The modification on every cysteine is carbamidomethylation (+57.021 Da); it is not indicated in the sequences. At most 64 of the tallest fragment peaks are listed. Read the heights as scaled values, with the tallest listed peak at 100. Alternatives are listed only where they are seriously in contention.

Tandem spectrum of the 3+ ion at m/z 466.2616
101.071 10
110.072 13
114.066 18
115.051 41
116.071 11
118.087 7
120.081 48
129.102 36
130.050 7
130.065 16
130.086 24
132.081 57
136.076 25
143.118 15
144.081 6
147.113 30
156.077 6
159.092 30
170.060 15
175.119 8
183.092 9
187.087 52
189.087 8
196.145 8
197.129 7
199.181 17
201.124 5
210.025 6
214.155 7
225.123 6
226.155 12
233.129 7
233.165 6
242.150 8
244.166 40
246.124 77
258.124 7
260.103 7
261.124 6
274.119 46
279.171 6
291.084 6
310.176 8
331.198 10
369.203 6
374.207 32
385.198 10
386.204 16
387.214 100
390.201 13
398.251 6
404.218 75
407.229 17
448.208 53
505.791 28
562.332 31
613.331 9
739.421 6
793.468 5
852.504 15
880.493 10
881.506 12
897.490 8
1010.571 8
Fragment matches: 246.124: a2, 274.119: b2, 244.166: y2, 129.102: y1-H2O, 562.332: y10++, 159.092: imm. W, 147.113: y1, 505.791: y9++, 130.086: y1-NH3, 226.155: y2-H2O, 881.506: b7, 101.071: imm. Q, 331.198: y3, 613.331: y6, 897.490: y8, 1010.571: y9, 398.251: LQR internal
Proposed sequence: SWILQRPGQSPK [almost certain]
Elemental formula: C63H101N19O17 | Mass error: +0.5 ppm | Cleavages seen: 8 of 11 | Peptide ends: one end was not made by the enzyme | Order not shown by the fragments: S1-W2, Q5-R6, G8-Q9

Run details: Taxon: Rattus norvegicus. Digest: trypsin.